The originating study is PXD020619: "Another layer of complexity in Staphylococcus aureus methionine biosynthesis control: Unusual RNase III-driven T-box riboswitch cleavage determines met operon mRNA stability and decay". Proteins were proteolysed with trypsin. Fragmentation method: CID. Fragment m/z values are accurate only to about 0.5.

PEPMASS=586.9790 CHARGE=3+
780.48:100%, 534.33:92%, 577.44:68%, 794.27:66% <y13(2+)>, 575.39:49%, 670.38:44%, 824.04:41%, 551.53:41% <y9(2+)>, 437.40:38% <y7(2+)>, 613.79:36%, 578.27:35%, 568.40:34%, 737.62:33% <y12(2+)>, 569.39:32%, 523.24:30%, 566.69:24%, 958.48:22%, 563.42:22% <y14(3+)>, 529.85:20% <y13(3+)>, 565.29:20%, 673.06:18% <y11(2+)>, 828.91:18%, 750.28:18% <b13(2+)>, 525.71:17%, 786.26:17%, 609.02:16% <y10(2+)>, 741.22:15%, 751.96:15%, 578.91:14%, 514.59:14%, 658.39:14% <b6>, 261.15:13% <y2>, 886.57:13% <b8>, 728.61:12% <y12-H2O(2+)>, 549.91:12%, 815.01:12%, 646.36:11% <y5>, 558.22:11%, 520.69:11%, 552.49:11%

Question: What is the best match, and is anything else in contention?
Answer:
- ATLEKDIDNLQKENK [0.99]

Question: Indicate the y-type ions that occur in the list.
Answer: y2, y5, y7, y9, y10, y11, y12, y13 and y14.